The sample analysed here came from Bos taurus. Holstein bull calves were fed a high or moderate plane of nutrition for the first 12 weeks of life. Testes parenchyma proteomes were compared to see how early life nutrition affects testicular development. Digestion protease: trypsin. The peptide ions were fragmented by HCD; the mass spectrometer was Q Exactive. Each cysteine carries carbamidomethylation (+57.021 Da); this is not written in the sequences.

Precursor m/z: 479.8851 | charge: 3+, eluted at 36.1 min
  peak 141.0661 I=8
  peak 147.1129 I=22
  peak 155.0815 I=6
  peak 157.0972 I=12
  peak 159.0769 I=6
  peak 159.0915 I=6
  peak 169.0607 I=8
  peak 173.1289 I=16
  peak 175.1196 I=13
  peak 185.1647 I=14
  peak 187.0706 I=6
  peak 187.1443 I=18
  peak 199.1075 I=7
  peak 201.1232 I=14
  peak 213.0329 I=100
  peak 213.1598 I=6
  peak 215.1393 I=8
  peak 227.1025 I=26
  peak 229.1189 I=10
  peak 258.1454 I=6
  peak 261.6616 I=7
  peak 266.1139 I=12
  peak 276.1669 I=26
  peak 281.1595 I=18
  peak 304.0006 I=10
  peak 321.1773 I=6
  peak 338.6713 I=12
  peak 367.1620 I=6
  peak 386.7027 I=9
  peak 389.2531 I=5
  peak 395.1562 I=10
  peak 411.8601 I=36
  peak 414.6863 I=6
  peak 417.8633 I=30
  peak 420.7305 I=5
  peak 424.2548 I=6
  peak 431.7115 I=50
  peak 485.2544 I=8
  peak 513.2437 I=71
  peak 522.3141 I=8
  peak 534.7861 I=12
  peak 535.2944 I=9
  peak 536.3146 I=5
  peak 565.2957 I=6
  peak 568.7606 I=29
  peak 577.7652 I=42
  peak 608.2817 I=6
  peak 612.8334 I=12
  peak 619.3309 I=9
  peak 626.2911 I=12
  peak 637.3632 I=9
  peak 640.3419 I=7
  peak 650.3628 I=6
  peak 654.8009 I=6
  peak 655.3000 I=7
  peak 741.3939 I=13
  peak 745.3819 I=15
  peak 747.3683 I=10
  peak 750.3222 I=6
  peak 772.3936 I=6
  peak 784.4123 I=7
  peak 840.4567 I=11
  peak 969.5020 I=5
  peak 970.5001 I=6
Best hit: EGPEYWDRETR
Posterior probability: 99%
Modified residues: none; Formula: C62H88N18O22; Calculated monoisotopic mass: 1436.6321 Da; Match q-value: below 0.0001; Neutral mass: 1436.633 Da; Order taken from the database: R8-E9
Peak annotations: [(175.1196, "y1"), (276.1669, "y2"), (281.1595, "y4^2"), (338.6713, "y5^2"), (431.7115, "y6^2"), (513.2437, "y7^2"), (577.7652, "y8^2"), (626.2911, "y9^2"), (417.8633, "y9^3"), (654.8009, "y10^2"), (187.0706, "b2"), (568.7606, "y8-H2O^2"), (169.0607, "b2-H2O"), (266.1139, "b3-H2O"), (395.1562, "b4-H2O"), (159.0769, "a2"), (159.0915, "imm(W)"), (655.3000, "y10^2 isotope")]